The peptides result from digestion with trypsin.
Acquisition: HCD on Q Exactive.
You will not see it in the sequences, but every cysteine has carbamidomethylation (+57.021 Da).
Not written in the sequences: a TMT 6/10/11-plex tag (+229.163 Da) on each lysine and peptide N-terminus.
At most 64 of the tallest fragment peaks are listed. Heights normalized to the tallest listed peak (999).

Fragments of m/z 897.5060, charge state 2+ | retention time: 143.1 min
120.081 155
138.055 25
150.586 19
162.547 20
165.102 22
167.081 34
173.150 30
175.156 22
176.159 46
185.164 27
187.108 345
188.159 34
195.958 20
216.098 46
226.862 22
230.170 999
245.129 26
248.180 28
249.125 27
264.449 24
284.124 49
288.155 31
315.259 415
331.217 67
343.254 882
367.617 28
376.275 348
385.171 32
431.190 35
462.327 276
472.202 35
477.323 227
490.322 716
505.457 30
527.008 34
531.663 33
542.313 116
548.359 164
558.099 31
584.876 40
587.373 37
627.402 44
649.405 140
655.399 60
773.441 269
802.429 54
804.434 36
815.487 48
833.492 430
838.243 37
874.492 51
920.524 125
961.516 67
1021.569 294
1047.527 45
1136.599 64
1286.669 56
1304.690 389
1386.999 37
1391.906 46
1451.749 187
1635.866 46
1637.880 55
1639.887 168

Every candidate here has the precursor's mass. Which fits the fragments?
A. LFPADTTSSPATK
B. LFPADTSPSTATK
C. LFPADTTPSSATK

B fits best.

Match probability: 99%
Assigned peaks:
230.170,tag ion
343.254,b1
490.322,b2
833.492,y6
315.259,a1
1304.690,y11
376.275,y1
1021.569,y8
462.327,a2
773.441,b5
477.323,y2
1451.749,y12
548.359,y3
120.081,imm(F)
649.405,y4
920.524,y7
961.516,b7
1136.599,y9
1286.669,y11-H2O
874.492,b6
284.124,int PAD
815.487,y6-H2O
587.373,b3
431.190,int FPAD
472.202,int PADTS
385.171,int PADT
245.129,int FP